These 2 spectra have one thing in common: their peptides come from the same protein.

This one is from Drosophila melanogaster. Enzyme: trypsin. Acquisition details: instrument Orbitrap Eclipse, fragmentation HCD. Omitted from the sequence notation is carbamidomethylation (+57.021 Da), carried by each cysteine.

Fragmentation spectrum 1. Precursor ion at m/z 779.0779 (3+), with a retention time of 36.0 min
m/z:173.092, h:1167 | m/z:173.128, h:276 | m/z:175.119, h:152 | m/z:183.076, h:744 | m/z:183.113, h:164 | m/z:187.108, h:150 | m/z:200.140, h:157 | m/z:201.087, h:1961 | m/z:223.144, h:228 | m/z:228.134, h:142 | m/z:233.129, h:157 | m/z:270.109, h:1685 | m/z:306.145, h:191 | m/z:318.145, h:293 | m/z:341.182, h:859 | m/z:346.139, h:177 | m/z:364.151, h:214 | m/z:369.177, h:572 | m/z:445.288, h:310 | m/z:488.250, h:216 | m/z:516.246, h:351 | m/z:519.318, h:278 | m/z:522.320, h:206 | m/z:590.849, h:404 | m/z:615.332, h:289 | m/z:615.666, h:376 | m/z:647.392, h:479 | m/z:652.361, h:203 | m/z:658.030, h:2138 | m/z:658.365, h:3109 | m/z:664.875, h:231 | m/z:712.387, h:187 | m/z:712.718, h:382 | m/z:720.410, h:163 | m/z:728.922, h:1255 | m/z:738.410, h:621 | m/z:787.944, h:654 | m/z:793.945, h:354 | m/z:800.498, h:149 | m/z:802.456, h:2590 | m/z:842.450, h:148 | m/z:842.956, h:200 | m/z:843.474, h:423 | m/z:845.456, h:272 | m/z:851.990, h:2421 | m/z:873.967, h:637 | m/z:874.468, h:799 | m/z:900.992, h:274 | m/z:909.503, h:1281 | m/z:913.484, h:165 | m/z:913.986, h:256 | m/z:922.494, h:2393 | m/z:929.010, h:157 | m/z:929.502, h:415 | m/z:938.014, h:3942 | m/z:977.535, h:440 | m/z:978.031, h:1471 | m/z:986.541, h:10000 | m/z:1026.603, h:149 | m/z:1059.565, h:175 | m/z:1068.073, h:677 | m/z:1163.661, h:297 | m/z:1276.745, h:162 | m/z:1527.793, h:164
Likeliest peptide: EAYPGDVFYLHSRLLERAAK
Match probability: 99%
Peaks accounted for: 445.288 y4 | 223.144 y4^2 | 800.498 y7 | 522.320 y9^2 | 590.849 y10^2 | 647.392 y11^2 | 728.922 y12^2 | 802.456 y13^2 | 851.990 y14^2 | 909.503 y15^2 | 938.014 y16^2 | 986.541 y17^2 | 658.030 y17^3 | 1068.073 y18^2 | 712.387 y18^3 | 201.087 b2 | 364.151 b3 | 200.140 y2-18 | 1026.603 y9-17 | 1163.661 y10-17 | 1276.745 y11-17 | 720.410 y12-17^2 | 793.945 y13-17^2 | 843.474 y14-17^2 | 900.992 y15-17^2 | 929.010 y16-18^2 | 929.502 y16-17^2 | 977.535 y17-18^2 | 978.031 y17-17^2 | 1059.565 y18-17^2 | 183.076 b2-18 | 346.139 b3-18 | 173.092 a2 | 270.109 int. PGD | 318.145 int. YPG | 369.177 int. PGDV | 516.246 int. PGDVF | 658.365 y17^3 M+1 | 712.718 y18^3 M+1

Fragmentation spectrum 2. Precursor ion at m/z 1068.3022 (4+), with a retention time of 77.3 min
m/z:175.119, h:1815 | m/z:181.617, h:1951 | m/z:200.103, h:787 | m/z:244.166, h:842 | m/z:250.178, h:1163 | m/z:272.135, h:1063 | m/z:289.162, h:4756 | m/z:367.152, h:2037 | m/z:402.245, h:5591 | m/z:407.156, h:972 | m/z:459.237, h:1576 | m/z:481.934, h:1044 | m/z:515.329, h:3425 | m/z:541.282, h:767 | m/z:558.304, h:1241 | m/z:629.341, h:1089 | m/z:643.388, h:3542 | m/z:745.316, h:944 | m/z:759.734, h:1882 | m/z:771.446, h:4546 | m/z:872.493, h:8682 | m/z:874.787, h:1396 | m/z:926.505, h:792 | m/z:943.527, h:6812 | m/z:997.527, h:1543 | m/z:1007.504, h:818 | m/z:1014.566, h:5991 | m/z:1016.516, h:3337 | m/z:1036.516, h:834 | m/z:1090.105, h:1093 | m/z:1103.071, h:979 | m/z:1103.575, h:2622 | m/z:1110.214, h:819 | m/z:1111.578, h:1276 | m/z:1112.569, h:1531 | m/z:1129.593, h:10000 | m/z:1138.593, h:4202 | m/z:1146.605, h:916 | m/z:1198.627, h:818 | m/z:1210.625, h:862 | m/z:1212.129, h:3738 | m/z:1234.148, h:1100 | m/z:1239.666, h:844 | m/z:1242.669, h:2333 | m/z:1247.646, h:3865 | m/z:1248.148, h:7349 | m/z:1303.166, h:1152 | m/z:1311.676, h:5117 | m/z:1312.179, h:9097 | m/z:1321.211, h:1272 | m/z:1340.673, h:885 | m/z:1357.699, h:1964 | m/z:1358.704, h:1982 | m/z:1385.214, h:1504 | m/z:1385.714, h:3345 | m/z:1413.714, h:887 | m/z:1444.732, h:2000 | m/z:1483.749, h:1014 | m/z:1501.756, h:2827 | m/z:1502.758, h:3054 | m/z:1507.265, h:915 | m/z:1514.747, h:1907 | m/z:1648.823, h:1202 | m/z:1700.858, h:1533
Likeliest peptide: AMKQVAGSMKLELAQYREVAAFAQFGSDLDAATQQLLNR
Match probability: 99%
Peaks accounted for: 175.119 y1 | 289.162 y2 | 402.245 y3 | 515.329 y4 | 643.388 y5 | 771.446 y6 | 872.493 y7 | 943.527 y8 | 1014.566 y9 | 1129.593 y10 | 1242.669 y11 | 1357.699 y12 | 1444.732 y13 | 1501.756 y14 | 1648.823 y15 | 459.237 b4 | 558.304 b5 | 629.341 b6 | 1103.071 b20^2 | 1138.593 b21^2 | 1212.129 b22^2 | 1247.646 b23^2 | 1311.676 b24^2 | 874.787 b24^3 | 1385.214 b25^2 | 1413.714 b26^2 | 1514.747 b28^2 | 272.135 y2-17 | 926.505 y8-17 | 1111.578 y10-18 | 1112.569 y10-17 | 1340.673 y12-17 | 1483.749 y14-18 | 541.282 b5-17 | 1303.166 b24-17^2 | 200.103 int. AQ | 407.156 int. FGSD | 1248.148 b23^2 M+1 | 1312.179 b24^2 M+1 | 1358.704 y12 M+1 | 1385.714 b25^2 M+1 | 1502.758 y14 M+1

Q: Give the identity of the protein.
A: ATP synthase subunit alpha, mitochondrial (blw, P35381).

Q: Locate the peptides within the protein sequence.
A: EAYPGDVFYLHSRLLERAAK (334-353), AMKQVAGSMKLELAQYREVAAFAQFGSDLDAATQQLLNR (424-462).

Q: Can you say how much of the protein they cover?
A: Residue count: 59 covered of 552 total (11%).